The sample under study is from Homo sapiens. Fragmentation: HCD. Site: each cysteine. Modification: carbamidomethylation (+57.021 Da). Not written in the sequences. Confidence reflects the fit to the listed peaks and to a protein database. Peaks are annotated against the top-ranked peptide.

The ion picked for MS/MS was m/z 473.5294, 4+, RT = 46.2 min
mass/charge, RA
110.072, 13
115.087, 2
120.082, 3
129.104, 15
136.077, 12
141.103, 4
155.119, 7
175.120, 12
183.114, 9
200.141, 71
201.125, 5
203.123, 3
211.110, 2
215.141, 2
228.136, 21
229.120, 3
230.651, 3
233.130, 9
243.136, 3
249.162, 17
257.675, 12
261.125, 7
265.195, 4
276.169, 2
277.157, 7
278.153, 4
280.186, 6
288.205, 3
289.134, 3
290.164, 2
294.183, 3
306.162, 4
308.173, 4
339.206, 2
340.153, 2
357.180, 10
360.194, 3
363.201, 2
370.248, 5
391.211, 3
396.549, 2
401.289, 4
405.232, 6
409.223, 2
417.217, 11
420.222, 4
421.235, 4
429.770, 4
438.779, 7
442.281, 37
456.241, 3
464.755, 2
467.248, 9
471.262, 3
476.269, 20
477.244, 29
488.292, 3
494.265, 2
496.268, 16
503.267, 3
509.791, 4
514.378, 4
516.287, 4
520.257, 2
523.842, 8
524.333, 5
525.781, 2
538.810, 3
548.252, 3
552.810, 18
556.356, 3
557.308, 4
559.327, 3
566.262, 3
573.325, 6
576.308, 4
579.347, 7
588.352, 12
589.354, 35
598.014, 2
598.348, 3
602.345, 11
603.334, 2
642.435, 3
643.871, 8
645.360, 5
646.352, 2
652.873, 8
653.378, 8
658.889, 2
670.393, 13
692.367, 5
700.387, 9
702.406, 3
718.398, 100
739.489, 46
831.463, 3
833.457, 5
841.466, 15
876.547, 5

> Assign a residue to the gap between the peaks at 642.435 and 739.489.
The gap equals 97.054 and corresponds to proline (P), which has a residue mass of 97.053.

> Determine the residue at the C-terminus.
Arginine, R.

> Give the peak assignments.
[(175.120, "y1 +R"), (288.205, "y2 +I"), (401.289, "y3 +I"), (514.378, "y4 +I"), (642.435, "y5 +Q"), (739.489, "y6 +P"), (370.248, "y6^2"), (876.547, "y7 +H"), (438.779, "y7^2"), (588.352, "y10^2 +EGL"), (652.873, "y11^2 +E"), (702.406, "y12^2 +V"), (598.014, "y15^3 +KPY"), (488.292, "b4"), (294.183, "b5^2 +V"), (579.347, "y10-H2O^2"), (643.871, "y11-H2O^2"), (471.262, "b4-NH3"), (308.173, "int GLH"), (339.206, "int PQI"), (360.194, "int PYV"), (110.072, "immonium H"), (136.077, "immonium Y"), (598.348, "y15^3 13C"), (653.378, "y11^2 13C")]

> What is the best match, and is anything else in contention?
VKPYVEEGLHPQIIIR (99%)

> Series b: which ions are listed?
b4 and b5.